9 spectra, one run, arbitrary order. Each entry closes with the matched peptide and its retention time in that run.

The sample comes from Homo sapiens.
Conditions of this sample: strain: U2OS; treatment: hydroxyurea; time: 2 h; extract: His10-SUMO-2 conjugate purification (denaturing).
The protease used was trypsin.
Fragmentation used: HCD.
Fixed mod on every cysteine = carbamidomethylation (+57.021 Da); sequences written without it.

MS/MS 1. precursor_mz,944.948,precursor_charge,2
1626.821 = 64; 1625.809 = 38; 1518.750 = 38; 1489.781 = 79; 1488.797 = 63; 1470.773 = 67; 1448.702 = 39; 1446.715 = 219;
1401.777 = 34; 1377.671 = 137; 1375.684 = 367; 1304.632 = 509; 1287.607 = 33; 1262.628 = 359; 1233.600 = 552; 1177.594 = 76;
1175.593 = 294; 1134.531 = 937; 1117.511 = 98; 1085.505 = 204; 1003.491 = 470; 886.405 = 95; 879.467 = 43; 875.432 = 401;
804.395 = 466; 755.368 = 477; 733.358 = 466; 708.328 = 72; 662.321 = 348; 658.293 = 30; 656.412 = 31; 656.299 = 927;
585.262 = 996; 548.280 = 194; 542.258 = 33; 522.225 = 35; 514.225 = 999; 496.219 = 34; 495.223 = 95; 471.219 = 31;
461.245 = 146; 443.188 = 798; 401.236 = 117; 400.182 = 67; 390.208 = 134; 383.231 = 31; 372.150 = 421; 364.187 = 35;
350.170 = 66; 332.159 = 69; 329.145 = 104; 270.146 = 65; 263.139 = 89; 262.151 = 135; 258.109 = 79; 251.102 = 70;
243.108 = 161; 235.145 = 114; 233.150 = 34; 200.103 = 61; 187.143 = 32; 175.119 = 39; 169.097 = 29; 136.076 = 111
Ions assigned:
175.119 y1
200.103 internal QA
243.108 b2
258.109 internal QE
262.151 y2
329.145 internal QEA
372.150 b3
390.208 y3
400.182 internal QEAA
443.188 b4
461.245 y4
496.219 b5-H2O
514.225 b5
548.280 y5
585.262 b6
656.299 b7
662.321 y6
733.358 y7
755.368 b8
804.395 y8
875.432 y9
886.405 b9
1003.491 y10
1085.505 b11
1117.511 y11-NH3
1134.531 y11
1233.600 y12
1287.607 y13-NH3
1304.632 y13
1375.684 y14
1446.715 y15
Assignment: [Carbamyl]-AQEAAAAVMQAAANSAQSR (almost certain)
RT (min): 105.1

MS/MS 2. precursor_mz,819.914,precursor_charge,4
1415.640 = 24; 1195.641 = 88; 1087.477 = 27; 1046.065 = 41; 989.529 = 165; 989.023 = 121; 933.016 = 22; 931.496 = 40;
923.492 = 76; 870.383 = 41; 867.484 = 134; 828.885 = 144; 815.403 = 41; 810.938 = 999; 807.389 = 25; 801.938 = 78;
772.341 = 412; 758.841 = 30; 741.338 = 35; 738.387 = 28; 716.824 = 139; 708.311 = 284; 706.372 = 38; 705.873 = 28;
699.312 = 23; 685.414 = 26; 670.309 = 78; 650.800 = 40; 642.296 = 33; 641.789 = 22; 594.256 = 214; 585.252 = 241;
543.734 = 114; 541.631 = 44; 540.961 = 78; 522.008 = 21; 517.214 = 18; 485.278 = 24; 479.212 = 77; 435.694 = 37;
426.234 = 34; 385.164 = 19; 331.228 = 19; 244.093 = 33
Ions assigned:
244.093 internal DQ
331.228 y3
426.234 internal PLTN
435.694 b7++
479.212 b8++
485.278 y9++
540.961 y15+++
543.734 b9++
585.252 b10-H2O++
594.256 b10++
641.789 b11-H2O++
642.296 b11-NH3++
650.800 b11++
670.309 b5
685.414 y7
699.312 b12-H2O++
705.873 y13++
706.372 y13++ isotope
708.311 b12++
741.338 b6
772.341 b13++
801.938 y15-H2O++
810.938 y15++
815.403 precursor-H2O++++
828.885 b14++
867.484 y16++
870.383 b7
931.496 y17++
989.023 y18++
989.529 y18++ isotope
1195.641 y11
Assignment: [Carbamyl]-GERHFAESETLDQLPLTNPEHFGTPVIAK (almost certain)
RT (min): 91.1

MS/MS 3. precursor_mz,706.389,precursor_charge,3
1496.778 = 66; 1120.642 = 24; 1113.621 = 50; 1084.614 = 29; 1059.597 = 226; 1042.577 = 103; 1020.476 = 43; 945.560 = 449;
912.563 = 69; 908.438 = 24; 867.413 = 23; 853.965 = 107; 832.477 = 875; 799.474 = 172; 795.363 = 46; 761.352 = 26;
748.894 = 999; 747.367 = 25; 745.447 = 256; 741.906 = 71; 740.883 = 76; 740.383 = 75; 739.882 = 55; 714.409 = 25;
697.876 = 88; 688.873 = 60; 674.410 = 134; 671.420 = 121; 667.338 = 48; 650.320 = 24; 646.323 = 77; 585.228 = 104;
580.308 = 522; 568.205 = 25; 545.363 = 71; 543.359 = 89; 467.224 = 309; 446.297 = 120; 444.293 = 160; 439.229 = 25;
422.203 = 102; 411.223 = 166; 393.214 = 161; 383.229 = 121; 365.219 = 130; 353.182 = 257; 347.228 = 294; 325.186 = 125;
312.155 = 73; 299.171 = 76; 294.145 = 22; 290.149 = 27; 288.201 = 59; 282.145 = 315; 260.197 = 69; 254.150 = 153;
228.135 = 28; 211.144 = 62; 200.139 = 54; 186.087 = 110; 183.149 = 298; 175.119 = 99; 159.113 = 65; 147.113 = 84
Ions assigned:
175.119 y1
288.201 y2
294.145 b3-H2O
312.155 b3
325.186 internal IPGG
365.219 internal PIPG
383.229 a4
393.214 b4-H2O
411.223 b4
444.293 y4
543.359 y5
671.420 y6
739.882 y15-H2O++
740.383 y15-NH3++
740.883 y15-NH3++ isotope
748.894 y15++
799.474 y7
853.965 y17++
912.563 y8
1084.614 y10
1496.778 y15
Assignment: [Gln->pyro-Glu]-QLSVPIPGGSNGDIQQVGVIR (highly likely)
RT (min): 105.0

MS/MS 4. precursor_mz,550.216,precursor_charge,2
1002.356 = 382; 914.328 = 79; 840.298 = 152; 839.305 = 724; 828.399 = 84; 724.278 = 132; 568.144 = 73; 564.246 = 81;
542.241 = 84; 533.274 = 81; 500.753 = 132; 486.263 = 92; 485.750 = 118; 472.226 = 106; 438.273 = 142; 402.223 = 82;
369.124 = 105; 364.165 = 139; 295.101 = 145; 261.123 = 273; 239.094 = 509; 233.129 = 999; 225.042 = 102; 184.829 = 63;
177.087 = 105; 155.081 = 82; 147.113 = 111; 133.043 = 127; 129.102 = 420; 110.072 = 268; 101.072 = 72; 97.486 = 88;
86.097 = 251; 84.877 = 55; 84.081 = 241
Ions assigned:
84.081 immonium K-NH3
129.102 y1-H2O
133.043 immonium C(cam)
147.113 y1
233.129 a2
261.123 b2
364.165 y3
564.246 y5
724.278 y6
839.305 y7
1002.356 y8
Assignment: PYDCAECGK (highly likely)
RT (min): 10.8

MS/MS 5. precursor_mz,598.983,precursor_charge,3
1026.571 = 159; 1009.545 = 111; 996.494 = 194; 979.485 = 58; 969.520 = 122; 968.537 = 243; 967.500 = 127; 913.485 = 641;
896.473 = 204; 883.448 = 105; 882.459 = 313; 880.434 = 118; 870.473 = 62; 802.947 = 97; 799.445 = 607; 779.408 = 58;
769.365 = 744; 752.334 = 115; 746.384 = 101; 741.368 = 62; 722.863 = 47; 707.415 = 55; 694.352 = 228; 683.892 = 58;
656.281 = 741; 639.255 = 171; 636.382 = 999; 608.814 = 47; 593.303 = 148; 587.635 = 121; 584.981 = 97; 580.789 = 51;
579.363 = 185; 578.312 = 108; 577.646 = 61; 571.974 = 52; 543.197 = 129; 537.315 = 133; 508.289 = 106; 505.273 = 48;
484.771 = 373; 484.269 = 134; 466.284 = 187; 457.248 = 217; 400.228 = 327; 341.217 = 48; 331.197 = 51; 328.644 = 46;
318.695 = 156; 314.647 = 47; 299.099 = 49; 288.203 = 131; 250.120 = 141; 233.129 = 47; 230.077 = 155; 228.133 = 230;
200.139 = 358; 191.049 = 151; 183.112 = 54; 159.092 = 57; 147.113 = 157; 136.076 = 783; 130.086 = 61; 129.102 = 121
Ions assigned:
129.102 y1-H2O
130.086 y1-NH3
136.076 immonium Y
147.113 y1
191.049 b1
200.139 internal NL-CO
228.133 internal NL
318.695 y5++
328.644 b5++
341.217 internal NLL
400.228 y6++
457.248 y7++
505.273 y8-NH3++
543.197 b4
577.646 precursor-CH4SO+++
579.363 y4
593.303 precursor-NH3+++
636.382 y5
639.255 b5-NH3
656.281 b5
683.892 y11++
741.368 a6
752.334 b6-NH3
769.365 b6
799.445 y6
802.947 y13++
913.485 y7
996.494 b8
1009.545 y8-NH3
1026.571 y8
Assignment: [Carbamyl]-M[Oxidation]THNLLLNYGLYRK (almost certain)
RT (min): 73.9

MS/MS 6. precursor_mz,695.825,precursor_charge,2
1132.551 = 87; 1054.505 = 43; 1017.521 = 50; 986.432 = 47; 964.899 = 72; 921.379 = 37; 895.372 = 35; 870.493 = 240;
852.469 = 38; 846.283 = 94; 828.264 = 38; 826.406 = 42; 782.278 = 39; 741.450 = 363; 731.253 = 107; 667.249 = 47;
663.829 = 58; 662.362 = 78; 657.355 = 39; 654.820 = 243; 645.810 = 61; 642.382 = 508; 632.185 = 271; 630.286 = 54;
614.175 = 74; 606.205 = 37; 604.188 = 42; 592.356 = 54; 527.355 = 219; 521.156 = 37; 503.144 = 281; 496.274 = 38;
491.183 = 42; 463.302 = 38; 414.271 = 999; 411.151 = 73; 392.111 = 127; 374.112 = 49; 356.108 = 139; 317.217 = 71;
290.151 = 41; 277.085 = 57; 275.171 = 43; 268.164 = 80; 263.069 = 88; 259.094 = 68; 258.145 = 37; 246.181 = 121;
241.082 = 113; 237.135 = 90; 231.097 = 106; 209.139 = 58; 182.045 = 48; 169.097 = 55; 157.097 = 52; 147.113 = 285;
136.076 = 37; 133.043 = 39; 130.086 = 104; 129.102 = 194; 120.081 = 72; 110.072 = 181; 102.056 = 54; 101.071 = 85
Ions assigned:
102.056 a1
129.102 y1-H2O
130.086 y1-NH3
147.113 y1
169.097 internal PA
231.097 a2
241.082 b2-H2O
246.181 y2
259.094 b2
263.069 internal DM[Oxidation]
268.164 internal PAV
277.085 internal M[Oxidation]E
317.217 y3
356.108 b3-H2O
392.111 internal EDM[Oxidation]
414.271 y4
491.183 internal DM[Oxidation]EV
503.144 b4-H2O
521.156 b4
527.355 y5
632.185 b5-H2O
642.382 y6
731.253 b6-H2O
741.450 y7
846.283 b7-H2O
870.493 y8
1017.521 y9
1132.551 y10
Assignment: EEDM[Oxidation]EVDIPAVK (almost certain)
RT (min): 52.0

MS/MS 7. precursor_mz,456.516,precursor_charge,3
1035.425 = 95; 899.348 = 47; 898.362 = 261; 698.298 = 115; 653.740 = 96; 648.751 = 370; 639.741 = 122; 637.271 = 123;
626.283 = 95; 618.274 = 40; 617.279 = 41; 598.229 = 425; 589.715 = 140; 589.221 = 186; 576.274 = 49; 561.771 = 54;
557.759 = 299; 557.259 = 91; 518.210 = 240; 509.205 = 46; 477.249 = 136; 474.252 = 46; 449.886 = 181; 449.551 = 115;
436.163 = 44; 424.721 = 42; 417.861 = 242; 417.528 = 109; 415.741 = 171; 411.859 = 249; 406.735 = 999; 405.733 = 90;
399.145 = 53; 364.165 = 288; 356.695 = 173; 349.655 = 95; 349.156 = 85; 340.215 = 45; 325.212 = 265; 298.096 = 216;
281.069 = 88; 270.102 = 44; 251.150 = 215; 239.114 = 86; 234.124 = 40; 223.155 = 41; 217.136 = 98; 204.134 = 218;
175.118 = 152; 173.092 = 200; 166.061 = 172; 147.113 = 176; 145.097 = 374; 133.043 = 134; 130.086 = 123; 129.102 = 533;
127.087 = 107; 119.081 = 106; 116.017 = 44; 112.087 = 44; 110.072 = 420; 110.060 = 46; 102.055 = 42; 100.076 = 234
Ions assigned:
110.072 immonium H
129.102 y1-H2O
130.086 y1-NH3
133.043 immonium C(cam)
145.097 a2
147.113 y1
173.092 b2
204.134 y2
364.165 y3
399.145 internal TCH
477.249 y4
509.205 y8-H2O++
518.210 y8++
589.221 y9-H2O++
589.715 y9-NH3++
598.229 y9++
639.741 y10-H2O++
648.751 y10++
898.362 y7
1035.425 y8
Assignment: ATCHTCCICGK (almost certain)
RT (min): 9.3

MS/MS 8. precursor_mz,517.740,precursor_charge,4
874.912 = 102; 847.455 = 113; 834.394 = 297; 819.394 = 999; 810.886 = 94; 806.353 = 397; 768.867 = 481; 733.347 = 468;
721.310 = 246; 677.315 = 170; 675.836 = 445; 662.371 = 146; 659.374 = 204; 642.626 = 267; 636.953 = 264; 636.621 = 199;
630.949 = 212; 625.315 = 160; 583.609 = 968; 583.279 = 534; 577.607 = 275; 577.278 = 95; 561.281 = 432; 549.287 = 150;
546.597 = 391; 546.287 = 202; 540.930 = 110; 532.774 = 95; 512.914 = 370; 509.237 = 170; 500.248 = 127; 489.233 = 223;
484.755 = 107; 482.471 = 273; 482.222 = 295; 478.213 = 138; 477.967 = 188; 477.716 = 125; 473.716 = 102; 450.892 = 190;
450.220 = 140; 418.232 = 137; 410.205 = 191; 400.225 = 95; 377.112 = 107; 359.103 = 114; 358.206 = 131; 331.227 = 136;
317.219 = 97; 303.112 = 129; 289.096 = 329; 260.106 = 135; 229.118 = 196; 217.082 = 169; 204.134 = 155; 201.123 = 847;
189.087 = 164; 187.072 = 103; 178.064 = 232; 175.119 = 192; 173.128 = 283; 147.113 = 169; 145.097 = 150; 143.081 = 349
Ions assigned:
143.081 b1
175.119 y1
303.112 b2
450.892 y11+++
482.222 y16++++
482.471 y16++++ isotope
489.233 y12+++
512.914 y13+++
532.774 y8++
546.597 y14+++
561.281 y9++
625.315 y10++
642.626 y16+++
675.836 y11++
733.347 y12++
768.867 y13++
819.394 y14++
874.912 y15-NH3++
Assignment: [Carbamyl]-VCQTADTQGHEHQTTRR (almost certain)
RT (min): 13.6

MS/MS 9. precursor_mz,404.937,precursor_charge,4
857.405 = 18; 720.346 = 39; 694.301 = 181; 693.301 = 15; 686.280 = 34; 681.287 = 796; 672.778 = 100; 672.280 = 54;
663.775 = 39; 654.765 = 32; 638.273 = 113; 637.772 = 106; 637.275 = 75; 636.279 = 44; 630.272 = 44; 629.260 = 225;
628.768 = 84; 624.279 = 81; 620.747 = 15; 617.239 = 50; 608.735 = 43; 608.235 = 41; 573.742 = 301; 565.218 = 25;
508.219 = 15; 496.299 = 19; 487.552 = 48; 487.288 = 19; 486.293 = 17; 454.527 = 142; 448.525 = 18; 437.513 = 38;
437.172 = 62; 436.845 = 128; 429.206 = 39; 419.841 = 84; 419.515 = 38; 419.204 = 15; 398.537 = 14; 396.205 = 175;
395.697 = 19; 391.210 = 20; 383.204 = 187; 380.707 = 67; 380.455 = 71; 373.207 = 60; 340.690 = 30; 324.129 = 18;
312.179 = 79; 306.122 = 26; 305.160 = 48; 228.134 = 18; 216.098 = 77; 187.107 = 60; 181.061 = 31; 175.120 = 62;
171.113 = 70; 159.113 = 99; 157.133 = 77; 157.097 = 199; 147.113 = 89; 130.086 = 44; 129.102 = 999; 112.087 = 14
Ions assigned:
112.087 immonium R-NH3
129.102 a2
130.086 y1-NH3
147.113 y1
157.097 b2
159.113 internal VS-CO
187.107 internal VS
216.098 internal SQ
429.206 y6++
454.527 y10+++
487.552 y11+++
573.742 y8++
628.768 y9-H2O++
629.260 y9-NH3++
637.772 y9++
638.273 y9++ isotope
672.280 y10-H2O++
672.778 y10-NH3++
681.287 y10++
720.346 y5
857.405 y6
Assignment: GVVSQCEHCRQEK (almost certain)
RT (min): 6.6